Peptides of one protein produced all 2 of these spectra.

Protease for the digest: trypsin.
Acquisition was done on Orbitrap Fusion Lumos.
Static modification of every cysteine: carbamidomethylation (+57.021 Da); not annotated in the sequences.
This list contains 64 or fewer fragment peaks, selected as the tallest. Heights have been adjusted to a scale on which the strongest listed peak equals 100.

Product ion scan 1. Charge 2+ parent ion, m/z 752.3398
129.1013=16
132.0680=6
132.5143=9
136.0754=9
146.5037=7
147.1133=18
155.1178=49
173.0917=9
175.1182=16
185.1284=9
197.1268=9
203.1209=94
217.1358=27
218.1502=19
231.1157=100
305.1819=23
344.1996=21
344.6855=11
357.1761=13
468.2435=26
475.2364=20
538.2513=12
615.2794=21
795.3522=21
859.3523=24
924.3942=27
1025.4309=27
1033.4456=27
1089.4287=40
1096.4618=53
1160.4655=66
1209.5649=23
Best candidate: VMIATEDEM(+15.99)YSAK
Confidence in the match: near certain, 99%
Alternatives: none
Interpreted peaks: 129.10 = y1-H2O | 136.08 = imm. Y | 147.11 = y1 | 173.09 = int(AT) | 185.13 = int(IA) | 203.12 = a2 | 218.15 = y2 | 231.12 = b2 | 305.18 = y3 | 344.20 = b3 | 468.24 = y4 | 615.28 = y5 | 795.35 = y7-CH4SO | 859.35 = y7 | 924.39 = y8-CH4SO | 1089.43 = y9 | 1160.47 = y10 | 1209.56 = y11-CH4SO

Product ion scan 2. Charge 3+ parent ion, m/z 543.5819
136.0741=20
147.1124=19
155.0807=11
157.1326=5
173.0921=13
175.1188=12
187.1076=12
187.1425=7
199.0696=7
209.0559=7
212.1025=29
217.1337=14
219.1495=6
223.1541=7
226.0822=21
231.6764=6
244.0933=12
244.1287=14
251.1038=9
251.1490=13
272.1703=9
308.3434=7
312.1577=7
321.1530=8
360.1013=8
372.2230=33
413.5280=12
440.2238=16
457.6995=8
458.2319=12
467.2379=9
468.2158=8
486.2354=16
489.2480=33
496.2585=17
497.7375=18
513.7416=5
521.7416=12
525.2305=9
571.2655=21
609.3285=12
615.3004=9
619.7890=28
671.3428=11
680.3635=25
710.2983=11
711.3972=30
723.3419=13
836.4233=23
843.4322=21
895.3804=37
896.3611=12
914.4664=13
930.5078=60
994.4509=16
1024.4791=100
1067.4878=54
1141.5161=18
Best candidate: ENFPFVANCHHEK
Confidence in the match: near certain, 99%
Alternatives: none
Interpreted peaks: 147.11 = y1 | 226.08 = b2-H2O | 244.09 = b2 | 413.53 = y10+++ | 571.27 = y9++ | 619.79 = y10++ | 710.30 = y5 | 895.38 = y7 | 994.45 = y8 | 1141.52 = y9

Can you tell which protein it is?
NADH dehydrogenase [ubiquinone] 1 beta subcomplex subunit 7 (g.7585, A0A1B6G6W9, Cuerna arida).

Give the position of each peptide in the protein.
VMIATEDEMYSAK (41-53), ENFPFVANCHHEK (75-87).

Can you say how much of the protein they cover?
covered=26; length=125 residues; coverage=21%